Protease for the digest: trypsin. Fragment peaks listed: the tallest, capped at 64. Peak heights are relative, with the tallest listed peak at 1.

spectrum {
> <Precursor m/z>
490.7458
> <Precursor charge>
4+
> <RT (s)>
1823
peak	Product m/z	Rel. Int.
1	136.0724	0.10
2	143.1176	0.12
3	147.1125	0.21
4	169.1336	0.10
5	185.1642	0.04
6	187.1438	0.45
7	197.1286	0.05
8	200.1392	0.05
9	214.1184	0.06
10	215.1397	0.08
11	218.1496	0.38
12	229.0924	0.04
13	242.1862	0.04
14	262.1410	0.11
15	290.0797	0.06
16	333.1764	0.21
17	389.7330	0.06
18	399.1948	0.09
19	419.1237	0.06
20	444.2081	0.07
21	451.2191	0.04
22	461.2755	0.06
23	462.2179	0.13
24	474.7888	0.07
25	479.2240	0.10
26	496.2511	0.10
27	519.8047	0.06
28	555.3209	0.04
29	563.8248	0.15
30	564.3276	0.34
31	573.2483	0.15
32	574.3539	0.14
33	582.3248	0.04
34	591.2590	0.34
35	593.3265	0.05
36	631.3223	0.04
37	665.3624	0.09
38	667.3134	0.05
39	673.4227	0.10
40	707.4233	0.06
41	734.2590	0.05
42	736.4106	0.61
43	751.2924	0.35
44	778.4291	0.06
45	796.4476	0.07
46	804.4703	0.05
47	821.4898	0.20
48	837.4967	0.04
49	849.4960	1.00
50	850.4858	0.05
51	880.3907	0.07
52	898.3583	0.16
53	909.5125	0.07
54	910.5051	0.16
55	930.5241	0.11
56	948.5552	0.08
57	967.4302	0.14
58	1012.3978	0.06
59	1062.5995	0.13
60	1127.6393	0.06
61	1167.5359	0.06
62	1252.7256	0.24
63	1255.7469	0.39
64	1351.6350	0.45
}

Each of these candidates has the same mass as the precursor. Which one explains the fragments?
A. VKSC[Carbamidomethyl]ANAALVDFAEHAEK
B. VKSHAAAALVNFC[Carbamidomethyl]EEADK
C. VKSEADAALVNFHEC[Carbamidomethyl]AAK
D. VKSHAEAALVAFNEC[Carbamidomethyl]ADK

B
b and y ion matches: 1 for A, 14 for B, 2 for C and 3 for D.

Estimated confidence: near certain
Fragment assignments: 147.1125 y1 | 214.1184 VN internal | 262.1410 y2 | 290.0797 C[Carbamidomethyl]E internal | 333.1764 y3 | 419.1237 C[Carbamidomethyl]EE internal | 444.2081 y4-H2O | 462.2179 y4 | 474.7888 b10++ | 573.2483 y5-H2O | 591.2590 y5 | 665.3624 b7 | 734.2590 y6-NH3 | 736.4106 b8 | 751.2924 y6 | 849.4960 b9 | 898.3583 y7 | 948.5552 b10 | 1012.3978 y8 | 1062.5995 b11